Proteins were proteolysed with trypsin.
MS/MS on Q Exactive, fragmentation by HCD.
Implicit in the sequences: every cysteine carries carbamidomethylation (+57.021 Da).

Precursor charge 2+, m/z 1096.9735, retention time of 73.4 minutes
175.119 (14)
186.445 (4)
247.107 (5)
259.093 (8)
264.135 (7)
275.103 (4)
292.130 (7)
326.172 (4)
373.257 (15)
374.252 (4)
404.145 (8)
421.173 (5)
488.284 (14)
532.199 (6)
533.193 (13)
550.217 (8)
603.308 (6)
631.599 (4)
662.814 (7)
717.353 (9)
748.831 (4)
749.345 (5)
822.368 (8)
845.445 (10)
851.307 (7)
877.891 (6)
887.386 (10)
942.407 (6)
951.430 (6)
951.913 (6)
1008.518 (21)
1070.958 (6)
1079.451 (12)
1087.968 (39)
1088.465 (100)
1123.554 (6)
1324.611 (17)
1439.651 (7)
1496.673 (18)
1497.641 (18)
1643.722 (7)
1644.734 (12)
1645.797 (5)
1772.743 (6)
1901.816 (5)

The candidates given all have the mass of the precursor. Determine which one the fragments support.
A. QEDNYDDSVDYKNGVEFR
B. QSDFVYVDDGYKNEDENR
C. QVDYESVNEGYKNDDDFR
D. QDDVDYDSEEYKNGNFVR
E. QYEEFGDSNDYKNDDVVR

(E)
b and y ions with a match: 1 for A, 1 for B, 1 for C, 2 for D and 21 for E.

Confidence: 99%
Annotation: 1088.465 (precursor-NH3++); 1087.968 (precursor-H2O++); 1008.518 (y8); 1496.673 (y13); 1324.611 (y11); 373.257 (y3); 488.284 (y4); 175.119 (y1); 533.193 (b4-NH3); 1644.734 (y14 isotope); 845.445 (y7); 717.353 (y6); 550.217 (b4); 822.368 (y14++); 259.093 (internal EE); 404.145 (b3-NH3); 292.130 (b2); 662.814 (y11++); 264.135 (a2); 1439.651 (y12); 1643.722 (y14); 851.307 (b7-H2O); 532.199 (b4-H2O); 877.891 (y15-H2O++); 1772.743 (y15); 603.308 (y5); 951.430 (y16++); 942.407 (y16-H2O++); 1123.554 (y9); 421.173 (b3); 1901.816 (y16); 748.831 (y13++); 275.103 (b2-NH3)